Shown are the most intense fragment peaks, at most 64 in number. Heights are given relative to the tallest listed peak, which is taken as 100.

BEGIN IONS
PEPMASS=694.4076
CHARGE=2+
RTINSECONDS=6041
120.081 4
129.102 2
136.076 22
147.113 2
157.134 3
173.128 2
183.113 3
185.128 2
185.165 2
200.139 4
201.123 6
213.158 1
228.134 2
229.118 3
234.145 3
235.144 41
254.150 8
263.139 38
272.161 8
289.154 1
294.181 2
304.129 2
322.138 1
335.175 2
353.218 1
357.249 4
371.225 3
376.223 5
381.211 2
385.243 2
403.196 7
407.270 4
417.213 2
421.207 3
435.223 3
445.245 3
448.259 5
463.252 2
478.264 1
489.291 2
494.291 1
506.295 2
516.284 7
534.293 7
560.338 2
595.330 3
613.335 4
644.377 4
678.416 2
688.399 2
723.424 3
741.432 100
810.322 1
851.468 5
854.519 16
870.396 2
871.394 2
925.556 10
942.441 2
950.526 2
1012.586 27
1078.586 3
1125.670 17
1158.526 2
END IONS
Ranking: {"YVISAIPPVLGMK": 0.99}
Chemical formula: C66H110N14O16S | Theoretical neutral mass: 1386.7945 Da | Mass error: +4.4 ppm | Bond coverage: 9 of 12 | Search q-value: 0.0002 | Protein's organism: Rattus norvegicus | Observed mass: 1386.801 Da | Order not shown by the fragments: Y1-V2, P8-V9, G11-M12
Assigned peaks:
m/z 129.102: y(1)-H2O
m/z 136.076: imm(Y)
m/z 147.113: y(1)
m/z 157.134: internal-AI-CO
m/z 173.128: internal-IS-CO
m/z 183.113: internal-IS-H2O
m/z 185.128: internal-AI
m/z 185.165: internal-VI-CO
m/z 201.123: internal-IS
m/z 213.158: internal-VI
m/z 235.144: a(2)
m/z 254.150: internal-ISA-H2O
m/z 263.139: b(2)
m/z 272.161: internal-ISA
m/z 294.181: internal-PPV
m/z 335.175: y(3)
m/z 376.223: b(3)
m/z 385.243: internal-ISAI
m/z 445.245: b(4)-H2O
m/z 448.259: y(4)
m/z 463.252: b(4)
m/z 506.295: a(5)
m/z 516.284: b(5)-H2O
m/z 534.293: b(5)
m/z 595.330: internal-PPVLGM
m/z 644.377: y(6)
m/z 741.432: y(7)
m/z 854.519: y(8)
m/z 925.556: y(9)
m/z 1012.586: y(10)
m/z 1125.670: y(11)

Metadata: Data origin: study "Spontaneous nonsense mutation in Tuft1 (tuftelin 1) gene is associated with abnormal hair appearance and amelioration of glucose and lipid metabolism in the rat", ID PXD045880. The sample under study is from Rattus norvegicus. Sample conditions: strain: BXH6 recombinant inbred; material: liver; genotype: wild type. Proteins were proteolysed with trypsin. Which instrument and fragmentation? Orbitrap Exploris 480 and HCD.